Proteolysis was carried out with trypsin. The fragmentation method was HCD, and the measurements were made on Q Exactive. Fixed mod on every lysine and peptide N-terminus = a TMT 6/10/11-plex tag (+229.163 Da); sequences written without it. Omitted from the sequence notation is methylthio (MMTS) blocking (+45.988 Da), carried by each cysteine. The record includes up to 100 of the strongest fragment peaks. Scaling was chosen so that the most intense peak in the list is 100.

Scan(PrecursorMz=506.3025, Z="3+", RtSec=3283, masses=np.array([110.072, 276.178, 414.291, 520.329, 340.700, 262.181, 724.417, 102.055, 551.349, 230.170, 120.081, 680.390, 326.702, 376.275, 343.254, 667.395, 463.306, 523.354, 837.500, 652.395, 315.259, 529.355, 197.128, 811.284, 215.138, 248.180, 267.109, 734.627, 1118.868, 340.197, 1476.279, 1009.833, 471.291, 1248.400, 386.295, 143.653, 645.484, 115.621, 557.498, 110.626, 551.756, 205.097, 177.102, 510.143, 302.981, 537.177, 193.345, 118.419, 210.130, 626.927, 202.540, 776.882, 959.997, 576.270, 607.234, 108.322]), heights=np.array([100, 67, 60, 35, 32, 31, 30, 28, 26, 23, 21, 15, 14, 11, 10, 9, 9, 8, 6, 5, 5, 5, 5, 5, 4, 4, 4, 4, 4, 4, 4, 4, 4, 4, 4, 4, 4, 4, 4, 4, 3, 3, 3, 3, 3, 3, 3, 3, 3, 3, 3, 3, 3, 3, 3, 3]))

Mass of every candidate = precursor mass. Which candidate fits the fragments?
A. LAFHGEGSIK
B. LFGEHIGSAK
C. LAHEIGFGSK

(C)
b and y ions matched: 3 for A, 2 for B and 12 for C.

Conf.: 99%
Marked peaks: 376.275 is y1, 463.306 is y2, 520.329 is y3, 667.395 is y4, 724.417 is y5, 837.500 is y6, 343.254 is b1, 414.291 is b2, 551.349 is b3, 276.178 is b3^2+, 680.390 is b4, 340.700 is b4^2+, 315.259 is a1, 386.295 is a2, 523.354 is a3, 652.395 is a4, 177.102 is int GF-28, 205.097 is int GF, 267.109 is int HE, 102.055 is immonium E, 110.072 is immonium H, 120.081 is immonium F, 230.170 is tag ion